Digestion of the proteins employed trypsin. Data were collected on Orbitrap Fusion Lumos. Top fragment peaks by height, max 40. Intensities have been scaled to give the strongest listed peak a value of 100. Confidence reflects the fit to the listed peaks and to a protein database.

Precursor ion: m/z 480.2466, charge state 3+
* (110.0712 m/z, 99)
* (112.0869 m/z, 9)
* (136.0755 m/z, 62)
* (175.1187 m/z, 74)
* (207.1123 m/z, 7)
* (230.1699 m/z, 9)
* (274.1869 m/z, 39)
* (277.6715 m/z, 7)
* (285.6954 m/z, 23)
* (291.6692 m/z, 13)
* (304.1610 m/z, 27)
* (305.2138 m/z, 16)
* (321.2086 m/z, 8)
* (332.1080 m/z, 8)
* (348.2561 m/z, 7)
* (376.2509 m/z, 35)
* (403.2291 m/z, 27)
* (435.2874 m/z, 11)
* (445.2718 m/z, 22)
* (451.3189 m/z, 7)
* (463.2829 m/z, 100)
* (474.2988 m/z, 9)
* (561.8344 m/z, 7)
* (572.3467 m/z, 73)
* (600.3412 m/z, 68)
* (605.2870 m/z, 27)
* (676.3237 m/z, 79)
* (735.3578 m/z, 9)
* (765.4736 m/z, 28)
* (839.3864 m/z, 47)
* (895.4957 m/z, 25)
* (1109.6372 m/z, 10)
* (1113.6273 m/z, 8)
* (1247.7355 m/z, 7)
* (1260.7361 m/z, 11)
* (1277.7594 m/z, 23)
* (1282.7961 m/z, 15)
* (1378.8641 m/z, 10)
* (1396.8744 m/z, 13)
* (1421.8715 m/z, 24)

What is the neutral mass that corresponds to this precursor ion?
The value is 1437.718 Da, the product of (m/z − 1.00728) and 3.

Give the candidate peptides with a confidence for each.
[TMTpro]-ASHYASDEVR, probability 99%

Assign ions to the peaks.
110.07 -> immonium H, 112.09 -> immonium R-NH3, 136.08 -> immonium Y, 175.12 -> y1+, 274.19 -> y2+, 291.67 -> b3-H2O++, 305.21 -> tag ion, 332.11 -> internal-SDE, 348.26 -> a1+, 376.25 -> b1+, 403.23 -> y3+, 435.29 -> a2+, 445.27 -> b2-H2O+, 463.28 -> b2+, 572.35 -> a3+, 600.34 -> b3+, 605.29 -> y5+, 676.32 -> y6+, 839.39 -> y7+

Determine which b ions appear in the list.
b1, b2 and b3.

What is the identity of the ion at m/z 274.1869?
m/z 274.1869 is identified as y2+, representing the last 2 residues (VR), charge 1+.

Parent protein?
Spectrin alpha chain, non-erythrocytic 1 (Sptan1, P16546), residues 430 to 439.